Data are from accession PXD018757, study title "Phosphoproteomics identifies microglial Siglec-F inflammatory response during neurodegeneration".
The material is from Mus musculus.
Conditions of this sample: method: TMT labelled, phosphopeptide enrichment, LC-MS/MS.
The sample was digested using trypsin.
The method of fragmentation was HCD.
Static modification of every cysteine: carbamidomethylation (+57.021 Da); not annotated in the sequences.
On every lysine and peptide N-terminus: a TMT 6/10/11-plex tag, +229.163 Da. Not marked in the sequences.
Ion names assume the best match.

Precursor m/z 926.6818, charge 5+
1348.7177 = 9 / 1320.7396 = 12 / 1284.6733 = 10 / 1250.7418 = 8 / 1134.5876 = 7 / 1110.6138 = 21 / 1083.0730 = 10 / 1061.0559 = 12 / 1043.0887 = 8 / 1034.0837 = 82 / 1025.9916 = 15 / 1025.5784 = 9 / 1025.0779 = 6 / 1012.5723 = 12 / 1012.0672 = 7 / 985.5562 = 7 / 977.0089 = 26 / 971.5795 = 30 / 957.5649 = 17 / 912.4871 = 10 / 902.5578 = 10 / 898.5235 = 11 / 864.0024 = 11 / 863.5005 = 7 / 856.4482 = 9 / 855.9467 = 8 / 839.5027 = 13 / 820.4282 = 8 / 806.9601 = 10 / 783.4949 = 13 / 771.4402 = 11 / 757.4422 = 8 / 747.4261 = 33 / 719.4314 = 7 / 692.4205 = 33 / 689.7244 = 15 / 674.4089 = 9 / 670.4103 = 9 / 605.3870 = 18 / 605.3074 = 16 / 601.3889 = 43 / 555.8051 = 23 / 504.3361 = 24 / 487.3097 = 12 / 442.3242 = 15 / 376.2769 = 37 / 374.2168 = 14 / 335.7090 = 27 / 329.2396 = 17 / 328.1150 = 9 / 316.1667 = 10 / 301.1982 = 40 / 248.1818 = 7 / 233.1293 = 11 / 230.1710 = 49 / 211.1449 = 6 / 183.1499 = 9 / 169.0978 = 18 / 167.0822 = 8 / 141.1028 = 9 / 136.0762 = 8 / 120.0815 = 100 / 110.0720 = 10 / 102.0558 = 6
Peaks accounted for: 376.2769 y1+ +K, 504.3361 y2+ +Q, 601.3889 y3+ +P, 301.1982 y3++, 1083.0730 y14++, 329.2396 b1+ +V, 442.3242 b2+ +L, 605.3870 b3+ +Y, 692.4205 b4+ +S, 902.5578 b6+ +PI, 1025.9916 b16++, 487.3097 y2-NH3+, 670.4103 y4-H3PO4+, 335.7090 y4-H3PO4++, 783.4949 y5-H3PO4+, 898.5235 y6-H3PO4+, 555.8051 y8-H3PO4++, 1320.7396 y10-H3PO4+, 839.5027 y11-H3PO4++, 985.5562 y13-H3PO4++, 1034.0837 y14-H3PO4++, 674.4089 b4-H2O+, 971.5795 b7-H3PO4+, 1348.7177 b10-H3PO4+, 820.4282 b13-H3PO4++, 855.9467 b14-H3PO4++, 912.4871 b15-H3PO4++, 977.0089 b16-H3PO4++, 1061.0559 b18-H3PO4++, 1134.5876 b19-H3PO4++, 141.1028 int(PA-CO), 169.0978 int(PA), 183.1499 int(PI-CO), 211.1449 int(PI), 316.1667 int(PAF), 328.1150 int(PDD), 605.3074 int(PGHALE), 747.4261 int(PYEK), 957.5649 int(PYEKPL), 102.0558 immonium E, 110.0720 immonium H, 120.0815 immonium F, 136.0762 immonium Y, 230.1710 cleaved tag, 856.4482 b14-H3PO4++ isotope
Match: VLYSPIS(ph)PLS(ph)PGHALEPAFVPYEKPLPDDIS(ph)PQK
P(correct): 99%
Alternatives: none
Mods: phosphorylation on S7, phosphorylation on S10 and phosphorylation on S31
Calculated mass: 4628.3270 Da
Precursor mass error: +9.8 ppm
Matched intensity: 83%
Cleavages seen: 10 of 33
Protein: Protein piccolo (Pclo, Q9QYX7)
Residues: 3552-3585
Organism: Mus musculus
Precursor neutral mass: 4628.373 Da
Residues whose order the peaks leave open: P5-I6, S7-E16, P17-V20, P21-S31